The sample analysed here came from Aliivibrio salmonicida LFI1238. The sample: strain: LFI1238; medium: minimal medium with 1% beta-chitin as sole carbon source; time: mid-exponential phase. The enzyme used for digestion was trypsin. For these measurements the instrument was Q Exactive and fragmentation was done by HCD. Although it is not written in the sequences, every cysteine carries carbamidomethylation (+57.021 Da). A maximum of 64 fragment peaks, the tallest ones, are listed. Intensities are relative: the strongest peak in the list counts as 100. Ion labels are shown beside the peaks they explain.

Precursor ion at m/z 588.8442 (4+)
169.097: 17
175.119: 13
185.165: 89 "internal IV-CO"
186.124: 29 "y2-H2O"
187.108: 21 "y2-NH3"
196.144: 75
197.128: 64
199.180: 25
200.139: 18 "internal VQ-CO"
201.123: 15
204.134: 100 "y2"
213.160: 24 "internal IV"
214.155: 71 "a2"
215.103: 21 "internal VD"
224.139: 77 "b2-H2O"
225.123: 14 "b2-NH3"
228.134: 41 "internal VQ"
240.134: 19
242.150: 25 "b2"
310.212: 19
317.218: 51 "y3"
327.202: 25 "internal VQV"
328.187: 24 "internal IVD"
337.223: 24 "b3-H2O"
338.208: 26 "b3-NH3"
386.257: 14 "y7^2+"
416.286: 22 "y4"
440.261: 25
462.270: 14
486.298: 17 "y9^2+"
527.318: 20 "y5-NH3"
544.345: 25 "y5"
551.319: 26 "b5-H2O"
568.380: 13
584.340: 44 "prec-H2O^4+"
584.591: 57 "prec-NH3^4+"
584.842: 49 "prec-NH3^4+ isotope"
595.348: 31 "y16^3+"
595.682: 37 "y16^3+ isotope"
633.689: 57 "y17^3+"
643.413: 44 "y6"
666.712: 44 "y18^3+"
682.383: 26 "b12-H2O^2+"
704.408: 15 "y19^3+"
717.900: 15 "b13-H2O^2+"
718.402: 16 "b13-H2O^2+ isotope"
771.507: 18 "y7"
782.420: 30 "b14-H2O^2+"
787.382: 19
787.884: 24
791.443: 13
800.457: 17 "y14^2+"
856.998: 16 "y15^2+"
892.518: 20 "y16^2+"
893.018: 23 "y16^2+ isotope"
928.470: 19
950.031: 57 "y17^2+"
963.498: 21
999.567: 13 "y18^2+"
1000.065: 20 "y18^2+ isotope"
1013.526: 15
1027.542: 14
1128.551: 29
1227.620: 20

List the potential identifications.
QLIVDAIIRETEAEKVQVIGK
Certainty: 0.99